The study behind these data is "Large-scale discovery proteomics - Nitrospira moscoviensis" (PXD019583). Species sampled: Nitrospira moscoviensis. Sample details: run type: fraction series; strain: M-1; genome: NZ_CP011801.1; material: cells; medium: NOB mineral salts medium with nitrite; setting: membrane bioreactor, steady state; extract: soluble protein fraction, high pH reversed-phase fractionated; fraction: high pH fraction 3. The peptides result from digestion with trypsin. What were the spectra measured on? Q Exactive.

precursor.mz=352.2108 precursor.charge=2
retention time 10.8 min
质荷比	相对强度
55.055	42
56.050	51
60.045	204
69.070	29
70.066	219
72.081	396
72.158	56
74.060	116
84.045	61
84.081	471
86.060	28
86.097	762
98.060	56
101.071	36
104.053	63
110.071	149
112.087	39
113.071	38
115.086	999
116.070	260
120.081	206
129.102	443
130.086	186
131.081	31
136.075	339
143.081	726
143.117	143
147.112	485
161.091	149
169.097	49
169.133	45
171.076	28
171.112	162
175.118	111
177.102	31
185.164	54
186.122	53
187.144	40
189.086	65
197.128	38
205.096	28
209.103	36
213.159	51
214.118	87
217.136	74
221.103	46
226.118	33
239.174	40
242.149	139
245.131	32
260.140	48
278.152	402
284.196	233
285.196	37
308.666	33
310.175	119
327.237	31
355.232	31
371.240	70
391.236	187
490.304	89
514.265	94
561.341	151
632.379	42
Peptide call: AAAVIMK (99%)
Modified residues: none
Formula: C31H58N8O8S
Calculated mass: 702.4098 Da
Share of listed intensity explained: 68%
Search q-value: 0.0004
Protein's organism: Nitrospira moscoviensis
Precursor neutral mass: 702.407 Da
Order not shown by the fragments: none
Labelled peaks:
72.081 imm. V
84.081 imm. K-NH3
86.097 imm. L/I
104.053 imm. M
115.086 a2
129.102 y1-H2O
130.086 y1-NH3
143.081 b2
143.117 int. AV-CO
147.112 y1
171.112 int. AV
185.164 int. VI-CO
186.122 a3
213.159 int. VI
214.118 b3
217.136 int. IM-CO
242.149 int. AAV
245.131 int. IM
260.140 y2-H2O
278.152 y2
284.196 int. AVI
355.232 int. AAVI
391.236 y3
490.304 y4
561.341 y5
632.379 y6